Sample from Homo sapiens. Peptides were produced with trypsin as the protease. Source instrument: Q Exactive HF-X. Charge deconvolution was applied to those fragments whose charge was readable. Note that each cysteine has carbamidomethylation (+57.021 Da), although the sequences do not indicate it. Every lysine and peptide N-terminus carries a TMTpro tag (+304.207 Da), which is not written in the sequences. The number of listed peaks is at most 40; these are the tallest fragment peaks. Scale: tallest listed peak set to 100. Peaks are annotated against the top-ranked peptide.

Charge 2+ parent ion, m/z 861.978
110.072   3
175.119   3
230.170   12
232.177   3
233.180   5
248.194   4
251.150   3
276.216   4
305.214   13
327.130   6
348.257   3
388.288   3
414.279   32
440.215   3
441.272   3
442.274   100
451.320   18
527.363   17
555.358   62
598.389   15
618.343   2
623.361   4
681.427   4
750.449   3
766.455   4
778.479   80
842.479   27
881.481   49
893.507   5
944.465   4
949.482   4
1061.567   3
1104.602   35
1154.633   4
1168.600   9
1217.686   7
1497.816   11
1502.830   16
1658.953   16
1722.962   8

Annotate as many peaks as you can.
* 451.320 = y1
* 598.389 = y2
* 842.479 = y4
* 1168.600 = y7
* 442.274 = b1
* 555.358 = b2
* 766.455 = b4
* 881.481 = b5
* 681.427 = y3-CH4SO
* 778.479 = y4-CH4SO
* 893.507 = y5-CH4SO
* 1104.602 = y7-CH4SO
* 1217.686 = y8-CH4SO
* 1061.567 = b7-CH4SO
* 414.279 = a1
* 527.363 = a2
* 1722.962 = p
* 327.130 = int(PND)
* 440.215 = int(LPND)
* 110.072 = imm. H
* 305.214 = cleaved tag

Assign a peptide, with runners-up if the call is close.
HLPNDPM(+15.99)FK, probability 0.99

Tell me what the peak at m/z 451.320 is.
Ion y1 is the peak at m/z 451.320: the last residue (K), charge 1+.

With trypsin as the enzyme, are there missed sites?
Missed sites: 0.